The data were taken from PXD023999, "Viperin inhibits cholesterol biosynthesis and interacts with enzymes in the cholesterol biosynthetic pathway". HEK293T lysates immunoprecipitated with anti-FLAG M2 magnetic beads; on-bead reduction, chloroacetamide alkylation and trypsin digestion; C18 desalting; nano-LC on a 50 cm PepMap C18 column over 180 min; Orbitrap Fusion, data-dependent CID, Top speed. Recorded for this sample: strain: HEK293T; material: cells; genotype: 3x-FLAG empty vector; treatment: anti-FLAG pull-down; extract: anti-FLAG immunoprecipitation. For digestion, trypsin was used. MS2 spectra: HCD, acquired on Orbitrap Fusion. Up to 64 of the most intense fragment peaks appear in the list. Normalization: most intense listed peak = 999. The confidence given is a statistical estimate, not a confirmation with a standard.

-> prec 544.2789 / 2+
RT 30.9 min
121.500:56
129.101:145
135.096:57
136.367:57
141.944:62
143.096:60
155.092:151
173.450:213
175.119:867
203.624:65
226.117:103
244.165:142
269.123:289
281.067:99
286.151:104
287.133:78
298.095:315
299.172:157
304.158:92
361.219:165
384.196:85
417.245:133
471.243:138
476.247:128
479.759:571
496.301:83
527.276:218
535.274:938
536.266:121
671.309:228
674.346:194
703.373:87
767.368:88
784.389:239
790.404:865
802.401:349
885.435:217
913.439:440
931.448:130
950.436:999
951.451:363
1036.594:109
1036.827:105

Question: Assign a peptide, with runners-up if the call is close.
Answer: ERQEQLER 99%

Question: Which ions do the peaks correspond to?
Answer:
175.12 → y1
269.12 → b2-NH3
286.15 → b2
287.13 → y2-NH3
304.16 → y2
417.25 → y3
471.24 → y7-NH3 2+
479.76 → y7 2+
535.27 → prec-H2O 2+
671.31 → b5
674.35 → y5
767.37 → b6-NH3
784.39 → b6
802.40 → y6
885.44 → a7
913.44 → b7
Further peaks fit a co-eluting peptide: HC[+57.0215]SQVDSVR, 2+, precursor 544.25. Ions: b2 298.10, y3 361.22, y4 476.25, y6 703.37, y7 790.40, y8 950.44